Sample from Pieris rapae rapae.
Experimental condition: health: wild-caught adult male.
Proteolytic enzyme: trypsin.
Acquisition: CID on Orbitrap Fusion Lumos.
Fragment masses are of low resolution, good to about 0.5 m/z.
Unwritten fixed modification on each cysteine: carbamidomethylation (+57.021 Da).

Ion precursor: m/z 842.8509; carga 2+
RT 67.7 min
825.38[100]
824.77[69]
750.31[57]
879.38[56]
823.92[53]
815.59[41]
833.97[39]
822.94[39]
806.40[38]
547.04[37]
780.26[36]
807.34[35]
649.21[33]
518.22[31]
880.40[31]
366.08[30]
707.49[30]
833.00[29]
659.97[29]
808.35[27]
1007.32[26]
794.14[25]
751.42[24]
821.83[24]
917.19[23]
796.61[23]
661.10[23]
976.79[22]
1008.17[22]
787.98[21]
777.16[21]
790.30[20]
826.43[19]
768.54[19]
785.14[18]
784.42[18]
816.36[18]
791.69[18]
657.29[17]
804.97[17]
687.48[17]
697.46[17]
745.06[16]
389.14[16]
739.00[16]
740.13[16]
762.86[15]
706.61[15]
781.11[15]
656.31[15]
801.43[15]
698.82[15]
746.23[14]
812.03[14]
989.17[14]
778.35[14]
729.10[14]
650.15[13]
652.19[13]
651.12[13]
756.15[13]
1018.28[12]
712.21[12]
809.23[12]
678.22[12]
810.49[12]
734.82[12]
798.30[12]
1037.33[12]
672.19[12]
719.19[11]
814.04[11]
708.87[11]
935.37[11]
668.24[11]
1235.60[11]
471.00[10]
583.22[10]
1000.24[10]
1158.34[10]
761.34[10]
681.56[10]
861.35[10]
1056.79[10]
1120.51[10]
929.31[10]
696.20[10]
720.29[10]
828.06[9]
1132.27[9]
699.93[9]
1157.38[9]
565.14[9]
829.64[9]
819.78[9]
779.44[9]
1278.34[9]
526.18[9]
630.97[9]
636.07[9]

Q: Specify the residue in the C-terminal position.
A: The residue is arginine (R).

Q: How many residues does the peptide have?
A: 13 residues long.

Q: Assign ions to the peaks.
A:
y3 +TLR	389.14
y4 +E	518.22
y5 +M	649.21
y6 +T	750.31
y7 +E	879.38
y9 +LQ	1120.51
y10 +D	1235.60
b4	565.14
b5 +L	678.22
y7-18	861.35
b4-18	547.04
b8-18	1018.28
b10-18	1278.34
precursor-18(2+)	833.97
y6 13C	751.42
y7 13C	880.40

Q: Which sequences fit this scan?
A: ECCDLQETMETLR [99%]

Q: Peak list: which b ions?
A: b4 and b5.

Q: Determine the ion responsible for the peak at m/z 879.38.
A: m/z 879.38 corresponds to y7, i.e. the last 7 residues (ETMETLR), charge 1+.

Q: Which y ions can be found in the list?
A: y3, y4, y5, y6, y7, y9 and y10.